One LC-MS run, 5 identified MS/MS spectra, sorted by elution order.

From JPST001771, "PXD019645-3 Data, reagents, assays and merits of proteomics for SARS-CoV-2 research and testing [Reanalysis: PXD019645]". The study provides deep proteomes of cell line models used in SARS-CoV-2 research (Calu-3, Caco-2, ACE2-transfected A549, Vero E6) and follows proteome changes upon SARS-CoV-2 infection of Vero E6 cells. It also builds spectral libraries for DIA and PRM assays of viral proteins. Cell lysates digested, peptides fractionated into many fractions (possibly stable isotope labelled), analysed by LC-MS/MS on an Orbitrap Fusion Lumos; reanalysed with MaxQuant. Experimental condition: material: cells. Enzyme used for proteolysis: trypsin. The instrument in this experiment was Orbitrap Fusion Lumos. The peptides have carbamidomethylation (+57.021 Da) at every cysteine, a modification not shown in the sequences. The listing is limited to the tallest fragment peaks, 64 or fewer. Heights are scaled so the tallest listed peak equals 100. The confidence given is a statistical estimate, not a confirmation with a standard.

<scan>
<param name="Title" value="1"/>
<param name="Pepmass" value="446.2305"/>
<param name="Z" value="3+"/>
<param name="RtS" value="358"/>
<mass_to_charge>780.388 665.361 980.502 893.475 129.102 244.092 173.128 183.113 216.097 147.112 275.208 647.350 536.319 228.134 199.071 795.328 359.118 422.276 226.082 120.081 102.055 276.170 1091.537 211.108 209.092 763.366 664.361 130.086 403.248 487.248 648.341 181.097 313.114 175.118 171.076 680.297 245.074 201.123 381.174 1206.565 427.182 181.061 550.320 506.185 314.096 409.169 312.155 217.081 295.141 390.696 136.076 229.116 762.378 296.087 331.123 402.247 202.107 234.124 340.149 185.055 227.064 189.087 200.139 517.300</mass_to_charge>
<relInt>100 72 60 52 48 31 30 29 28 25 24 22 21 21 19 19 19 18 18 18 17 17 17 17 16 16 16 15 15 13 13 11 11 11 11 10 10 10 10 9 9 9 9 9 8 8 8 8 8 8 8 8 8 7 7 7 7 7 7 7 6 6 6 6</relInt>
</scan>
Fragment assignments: 102.06 Imm-E; 120.08 Imm-F; 129.10 y1-H2O; 130.09 y1-NH3; 147.11 y1; 173.13 int(SL-CO); 183.11 int(SL-H2O); 189.09 int(ES-CO); 199.07 int(ES-H2O); 200.14 a2; 201.12 int(SL); 211.11 b2-NH3; 216.10 int(NE-CO); 217.08 int(ES); 226.08 int(NE-H2O); 228.13 b2; 229.12 int(LD); 244.09 int(NE); 275.21 y2; 276.17 int(FK); 313.11 int(NES-H2O); 331.12 int(NES); 340.15 b3-NH3; 359.12 int(DEN); 390.70 y6^2; 422.28 y3; 427.18 b4-NH3; 506.19 int(DENF); 536.32 y4; 647.35 y5-H2O; 648.34 y5-NH3; 665.36 y5; 762.38 y6-H2O; 763.37 y6-NH3; 780.39 y6; 893.48 y7; 980.50 y8; 1091.54 y9-H2O; 1206.57 y10-NH3
ID: LNESLDENFKK
Est. probability: 99%
Modified residues: none
Precursor error: +2.0 ppm
Backbone bonds with an ion: 9 of 10
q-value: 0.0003

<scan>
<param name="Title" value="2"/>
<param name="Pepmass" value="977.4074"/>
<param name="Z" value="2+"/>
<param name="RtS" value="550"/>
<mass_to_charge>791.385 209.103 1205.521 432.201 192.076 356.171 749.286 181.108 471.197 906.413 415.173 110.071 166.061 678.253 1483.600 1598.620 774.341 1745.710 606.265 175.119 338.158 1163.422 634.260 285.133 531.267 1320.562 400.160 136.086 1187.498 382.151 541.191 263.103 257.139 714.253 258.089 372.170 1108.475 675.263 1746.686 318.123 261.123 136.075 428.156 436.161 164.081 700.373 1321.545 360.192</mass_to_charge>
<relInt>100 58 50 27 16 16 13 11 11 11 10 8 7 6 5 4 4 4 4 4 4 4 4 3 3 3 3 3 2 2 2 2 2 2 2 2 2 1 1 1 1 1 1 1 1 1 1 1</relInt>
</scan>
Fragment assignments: 110.07 Imm-H; 136.08 Imm-Y; 175.12 y1; 181.11 a2; 209.10 b2; 257.14 int(HF-CO); 258.09 int(PC); 261.12 int(PY); 263.10 int(FD); 285.13 int(HF); 318.12 y2-NH3; 338.16 b3-H2O; 356.17 b3; 360.19 int(PYV); 400.16 int(HFD); 415.17 y3-NH3; 432.20 y3; 471.20 b4; 531.27 y4; 541.19 int(FDYD); 606.27 a5; 634.26 b5; 675.26 int(PSDDPY); 749.29 b6; 791.39 y6; 906.41 y7; 1108.48 y9; 1163.42 b10; 1187.50 y10-H2O; 1205.52 y10; 1320.56 y11; 1483.60 y12; 1745.71 y14
ID: AHFDYDPSDDPYVPCR
Est. probability: 99%
Modified residues: only the fixed ones
Precursor error: +0.2 ppm
Backbone bonds with an ion: 11 of 15
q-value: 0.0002

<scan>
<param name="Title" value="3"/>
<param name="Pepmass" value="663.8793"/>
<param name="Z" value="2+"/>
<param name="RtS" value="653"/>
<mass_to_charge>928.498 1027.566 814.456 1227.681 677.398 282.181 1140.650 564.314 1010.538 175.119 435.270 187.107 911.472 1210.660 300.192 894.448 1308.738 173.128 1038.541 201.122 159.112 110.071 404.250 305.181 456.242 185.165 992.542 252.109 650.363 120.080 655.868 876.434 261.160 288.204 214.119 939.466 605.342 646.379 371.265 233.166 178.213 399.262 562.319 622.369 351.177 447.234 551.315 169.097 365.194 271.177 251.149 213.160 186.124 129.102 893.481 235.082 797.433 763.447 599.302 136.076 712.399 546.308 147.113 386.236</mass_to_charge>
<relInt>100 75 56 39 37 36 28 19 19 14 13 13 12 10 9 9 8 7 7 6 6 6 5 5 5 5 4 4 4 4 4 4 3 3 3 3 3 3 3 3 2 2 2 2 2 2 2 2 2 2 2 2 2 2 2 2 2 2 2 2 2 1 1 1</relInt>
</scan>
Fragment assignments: 110.07 Imm-H; 120.08 Imm-F; 159.11 a2; 169.10 b2-H2O; 173.13 int(SI-CO); 175.12 y1; 185.17 int(IV-CO); 186.12 int(VN-CO); 187.11 b2; 201.12 int(SI); 213.16 int(IV); 214.12 int(VN); 233.17 int(FL-CO); 251.15 int(HL); 252.11 int(NH); 261.16 int(FL); 271.18 y2-NH3; 282.18 b3-H2O; 288.20 y2; 300.19 b3; 351.18 int(VNH); 365.19 int(NHL); 371.27 a4; 399.26 b4; 435.27 y3; 456.24 y7-NH3^2; 546.31 y4-H2O; 562.32 y9-NH3^2; 564.31 y4; 605.34 y10-H2O^2; 622.37 a6; 650.36 b6; 677.40 y5; 763.45 b7; 797.43 y6-NH3; 814.46 y6; 911.47 y7-NH3; 928.50 y7; 1010.54 y8-NH3; 1027.57 y8; 1140.65 y9; 1210.66 y10-NH3; 1227.68 y10
ID: VSIVNHLEFLR
Est. probability: 99%
Modified residues: none
Precursor error: -1.1 ppm
Backbone bonds with an ion: 10 of 10
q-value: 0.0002

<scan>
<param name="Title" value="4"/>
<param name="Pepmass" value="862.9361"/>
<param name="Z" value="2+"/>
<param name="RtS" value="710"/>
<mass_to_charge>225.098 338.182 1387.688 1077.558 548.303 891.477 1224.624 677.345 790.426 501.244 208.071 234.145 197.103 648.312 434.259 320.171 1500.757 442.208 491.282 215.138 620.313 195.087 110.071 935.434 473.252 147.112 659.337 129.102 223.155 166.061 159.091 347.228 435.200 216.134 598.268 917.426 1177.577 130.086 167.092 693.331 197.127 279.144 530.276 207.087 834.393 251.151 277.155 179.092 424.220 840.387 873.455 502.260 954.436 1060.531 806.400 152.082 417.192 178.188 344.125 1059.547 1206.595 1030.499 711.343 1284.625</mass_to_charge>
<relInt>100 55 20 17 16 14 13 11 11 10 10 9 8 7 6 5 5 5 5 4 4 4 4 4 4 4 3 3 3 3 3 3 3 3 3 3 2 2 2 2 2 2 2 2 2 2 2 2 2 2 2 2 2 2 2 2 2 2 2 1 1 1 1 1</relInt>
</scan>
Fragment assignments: 110.07 Imm-H; 129.10 y1-H2O; 130.09 y1-NH3; 147.11 y1; 159.09 Imm-W; 197.10 a2; 197.13 int(TL-H2O); 207.09 b2-H2O; 215.14 int(TL); 216.13 y2-H2O; 223.16 int(HI-CO); 225.10 b2; 234.15 y2; 251.15 int(HI); 277.16 int(IY); 320.17 b3-H2O; 338.18 b3; 347.23 y3; 417.19 int(FWT-H2O); 424.22 int(IYF); 434.26 y4; 435.20 int(FWT); 473.25 a4; 491.28 y5; 501.24 b4; 530.28 y10-H2O^2; 548.30 y6; 598.27 int(YFWT); 648.31 b5; 659.34 y7-H2O; 677.35 y7; 790.43 y8; 806.40 a6; 834.39 b6; 891.48 y9; 917.43 b7-H2O; 935.43 b7; 1059.55 y10-H2O; 1060.53 y10-NH3; 1077.56 y10; 1224.62 y11; 1387.69 y12; 1500.76 y13
ID: SHIYFWTLEGGSLSK
Est. probability: 99%
Modified residues: none
Precursor error: +0.4 ppm
Backbone bonds with an ion: 13 of 14
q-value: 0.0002

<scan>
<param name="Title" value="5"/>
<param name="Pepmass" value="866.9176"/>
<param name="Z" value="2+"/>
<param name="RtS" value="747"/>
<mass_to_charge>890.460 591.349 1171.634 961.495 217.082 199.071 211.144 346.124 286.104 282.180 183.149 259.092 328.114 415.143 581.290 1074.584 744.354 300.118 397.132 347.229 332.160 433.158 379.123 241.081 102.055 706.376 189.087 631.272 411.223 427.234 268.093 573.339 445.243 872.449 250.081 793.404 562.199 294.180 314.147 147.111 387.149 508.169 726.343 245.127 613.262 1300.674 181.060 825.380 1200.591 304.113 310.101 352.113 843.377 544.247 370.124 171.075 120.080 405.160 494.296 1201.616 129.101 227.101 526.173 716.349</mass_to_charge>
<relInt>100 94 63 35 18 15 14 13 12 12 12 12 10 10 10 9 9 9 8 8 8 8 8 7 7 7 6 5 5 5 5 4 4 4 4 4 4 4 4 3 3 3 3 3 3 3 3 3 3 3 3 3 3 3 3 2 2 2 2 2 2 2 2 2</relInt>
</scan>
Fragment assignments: 102.06 a1; 120.08 Imm-F; 129.10 y1-H2O; 147.11 y1; 183.15 int(PL-CO); 189.09 a2; 199.07 b2-H2O; 211.14 int(PL); 217.08 b2; 227.10 int(EP); 241.08 int(EE-H2O); 245.13 int(PF); 259.09 int(EE); 282.18 int(PLA); 286.10 b3-H2O; 300.12 int(PSD); 304.11 b3; 314.15 int(PFS-H2O); 328.11 int(SEE-H2O); 332.16 int(PFS); 346.12 int(SEE); 347.23 y3; 405.16 a4; 411.22 int(EPLA); 415.14 b4-H2O; 433.16 b4; 445.24 int(PFSL); 494.30 y4; 562.20 b5; 573.34 y5-H2O; 581.29 int(PLAPSD); 591.35 y5; 631.27 int(PSDPFS); 706.38 y6; 793.40 y7; 843.38 b8; 872.45 y8-H2O; 890.46 y8; 961.50 y9; 1074.58 y10; 1171.63 y11; 1300.67 y12
ID: ESSEEPLAPSDPFSLK
Est. probability: 99%
Modified residues: none
Precursor error: +0.2 ppm
Backbone bonds with an ion: 13 of 15
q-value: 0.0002